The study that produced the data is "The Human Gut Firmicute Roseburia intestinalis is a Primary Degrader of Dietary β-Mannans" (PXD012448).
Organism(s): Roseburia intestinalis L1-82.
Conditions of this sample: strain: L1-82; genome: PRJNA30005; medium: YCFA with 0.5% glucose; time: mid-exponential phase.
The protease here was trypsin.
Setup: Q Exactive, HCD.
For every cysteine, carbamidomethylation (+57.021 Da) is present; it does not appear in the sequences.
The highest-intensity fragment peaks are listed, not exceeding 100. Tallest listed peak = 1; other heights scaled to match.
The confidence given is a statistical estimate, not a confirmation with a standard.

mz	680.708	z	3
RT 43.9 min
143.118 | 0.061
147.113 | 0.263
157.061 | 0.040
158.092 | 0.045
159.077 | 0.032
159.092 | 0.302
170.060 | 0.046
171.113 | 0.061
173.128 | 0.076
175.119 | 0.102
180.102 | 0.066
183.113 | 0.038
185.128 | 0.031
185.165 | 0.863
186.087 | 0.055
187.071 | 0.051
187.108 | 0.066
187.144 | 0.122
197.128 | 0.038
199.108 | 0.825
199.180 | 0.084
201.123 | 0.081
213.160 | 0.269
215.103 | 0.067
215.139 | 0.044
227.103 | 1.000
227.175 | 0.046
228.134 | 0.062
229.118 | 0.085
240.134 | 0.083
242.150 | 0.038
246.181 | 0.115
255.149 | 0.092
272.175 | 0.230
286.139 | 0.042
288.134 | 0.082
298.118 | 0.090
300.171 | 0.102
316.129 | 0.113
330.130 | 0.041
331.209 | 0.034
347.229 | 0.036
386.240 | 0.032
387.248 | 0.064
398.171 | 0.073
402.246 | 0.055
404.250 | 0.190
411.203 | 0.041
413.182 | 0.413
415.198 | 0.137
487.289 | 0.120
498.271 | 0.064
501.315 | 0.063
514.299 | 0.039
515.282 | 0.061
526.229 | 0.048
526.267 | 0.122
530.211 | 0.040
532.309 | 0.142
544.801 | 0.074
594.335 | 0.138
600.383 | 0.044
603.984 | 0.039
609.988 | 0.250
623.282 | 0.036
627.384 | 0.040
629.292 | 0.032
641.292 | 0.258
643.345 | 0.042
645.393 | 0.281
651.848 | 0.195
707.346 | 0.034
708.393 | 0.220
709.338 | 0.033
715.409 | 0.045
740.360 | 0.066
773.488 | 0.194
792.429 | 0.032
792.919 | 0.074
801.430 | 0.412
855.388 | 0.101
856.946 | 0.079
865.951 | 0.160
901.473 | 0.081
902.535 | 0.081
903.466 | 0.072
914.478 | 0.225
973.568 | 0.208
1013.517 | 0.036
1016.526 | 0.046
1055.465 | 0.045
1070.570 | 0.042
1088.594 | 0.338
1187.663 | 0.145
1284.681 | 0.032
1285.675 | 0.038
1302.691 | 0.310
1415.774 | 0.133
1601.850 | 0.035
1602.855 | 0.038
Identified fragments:
147.113,y1 +K
246.181,y2 +V
347.229,y3 +T
404.250,y4 +G
532.309,y5 +Q
645.393,y6 +L
773.488,y7 +K
387.248,y7(2+)
902.535,y8 +E
973.568,y9 +A
487.289,y9(2+)
1088.594,y10 +D
544.801,y10(2+)
1187.663,y11 +V
594.335,y11(2+)
1302.691,y12 +D
651.848,y12(2+)
1415.774,y13 +L
708.393,y13(2+)
1601.850,y14 +W
801.430,y14(2+)
865.951,y15(2+) +E
914.478,y16(2+) +P
609.988,y16(3+)
213.160,b2 +LV
386.240,y4-H2O
514.299,y5-H2O
515.282,y5-NH3
627.384,y6-H2O
1284.681,y12-H2O
792.429,y14-H2O(2+)
792.919,y14-NH3(2+)
856.946,y15-H2O(2+)
185.165,a2
158.092,int(QG-CO)
159.077,int(GT)
173.128,int(TV-CO)
183.113,int(TV-H2O)
186.087,int(QG)
187.071,int(DA)
187.108,int(DV-CO)
197.128,int(VP)
199.108,int(PE-CO)
201.123,int(TV)
215.103,int(DV)
227.103,int(PE)
229.118,int(LD)
242.150,int(LQ)
272.175,int(WL-CO)
286.139,int(VDA)
288.134,int(EW-CO)
298.118,int(EW-H2O)
300.171,int(WL)
316.129,int(EW)
330.130,int(DVD)
413.182,int(PEW)
415.198,int(WLD)
526.267,int(PEWL)
641.292,int(PEWLD)
740.360,int(PEWLDV)
159.092,imm W
1285.675,y12-H2O+i
1602.855,y14+i
Proposed sequence: LVPEWLDVDAEKLQGTVK, 0.99
Mods: none; Cleavages seen: 16 of 17